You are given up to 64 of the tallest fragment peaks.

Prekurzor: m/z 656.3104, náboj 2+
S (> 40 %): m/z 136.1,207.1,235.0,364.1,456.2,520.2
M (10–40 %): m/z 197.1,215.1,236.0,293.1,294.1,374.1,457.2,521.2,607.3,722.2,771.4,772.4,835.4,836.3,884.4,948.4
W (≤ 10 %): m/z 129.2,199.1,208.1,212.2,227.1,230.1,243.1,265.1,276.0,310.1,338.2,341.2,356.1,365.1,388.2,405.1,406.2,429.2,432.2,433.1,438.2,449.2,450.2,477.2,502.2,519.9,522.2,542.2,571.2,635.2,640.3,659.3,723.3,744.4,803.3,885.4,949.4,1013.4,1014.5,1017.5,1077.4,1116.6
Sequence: AYEILSDPEM[+15.9949]K
Match probability: 0.99
Mods: oxidation on M10 | Elemental formula: C57H90N12O21S | Mass error: -0.1 ppm | Explained intensity: 56% | Bonds covered: 7 of 10 | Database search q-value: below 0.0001 | Source protein: Chaperone protein DnaJ (dnaJ, Q114R3) | Position in protein: 51-61 | Organism: Trichodesmium erythraeum | Measured neutral mass: 1310.606 Da
Fragment matches: 136.1 -> Imm-Y, 207.1 -> a2, 235.0 -> b2, 294.1 -> y2, 364.1 -> b3, 365.1 -> b3+i, 405.1 -> y3-H2O, 406.2 -> y3-NH3, 449.2 -> a4, 477.2 -> b4, 502.2 -> y4-H2O, 520.2 -> y4, 521.2 -> y4+i, 635.2 -> y5, 659.3 -> b6-H2O, 722.2 -> y6, 723.3 -> y6+i, 835.4 -> y7, 836.3 -> y7+i, 948.4 -> y8, 949.4 -> y8+i, 1077.4 -> y9

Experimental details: Organism: Trichodesmium erythraeum IMS101. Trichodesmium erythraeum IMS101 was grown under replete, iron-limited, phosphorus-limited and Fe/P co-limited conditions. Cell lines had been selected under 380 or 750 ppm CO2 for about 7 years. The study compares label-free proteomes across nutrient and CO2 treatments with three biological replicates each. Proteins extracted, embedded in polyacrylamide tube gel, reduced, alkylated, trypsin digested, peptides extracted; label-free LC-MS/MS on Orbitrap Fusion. Proteins were proteolysed with trypsin. The instrument was Orbitrap Fusion. Fragment tolerance: 0.5 m/z.